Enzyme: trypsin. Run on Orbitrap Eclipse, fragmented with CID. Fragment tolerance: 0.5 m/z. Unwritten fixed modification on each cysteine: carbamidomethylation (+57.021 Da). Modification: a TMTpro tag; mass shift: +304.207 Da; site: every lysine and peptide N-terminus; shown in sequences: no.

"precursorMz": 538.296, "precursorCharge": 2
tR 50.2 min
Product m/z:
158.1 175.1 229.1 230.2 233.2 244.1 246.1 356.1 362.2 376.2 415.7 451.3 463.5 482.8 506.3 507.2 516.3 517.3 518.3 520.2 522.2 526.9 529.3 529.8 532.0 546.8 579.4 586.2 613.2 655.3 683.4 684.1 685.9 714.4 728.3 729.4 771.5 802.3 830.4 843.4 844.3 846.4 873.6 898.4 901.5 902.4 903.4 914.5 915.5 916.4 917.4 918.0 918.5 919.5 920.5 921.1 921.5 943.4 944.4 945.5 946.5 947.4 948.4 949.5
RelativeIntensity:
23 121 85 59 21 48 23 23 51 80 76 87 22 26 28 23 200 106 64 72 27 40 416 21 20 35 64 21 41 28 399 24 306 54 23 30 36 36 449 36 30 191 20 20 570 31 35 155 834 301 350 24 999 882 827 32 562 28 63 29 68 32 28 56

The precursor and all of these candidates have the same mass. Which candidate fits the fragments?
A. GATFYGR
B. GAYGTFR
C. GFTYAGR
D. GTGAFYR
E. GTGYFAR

Candidate E.

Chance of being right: 99%
Fragment ions:
y1-NH3+	158.1
y1+	175.1
y2-NH3+	229.1
y2+	246.1
b1+	362.2
y3-NH3+	376.2
b3+	520.2
parent-H2O++	529.3
y5+	613.2
a4+	655.3
b4+	683.4
y6+	714.4
b5+	830.4
b6+	901.5
b6+ M+1	902.4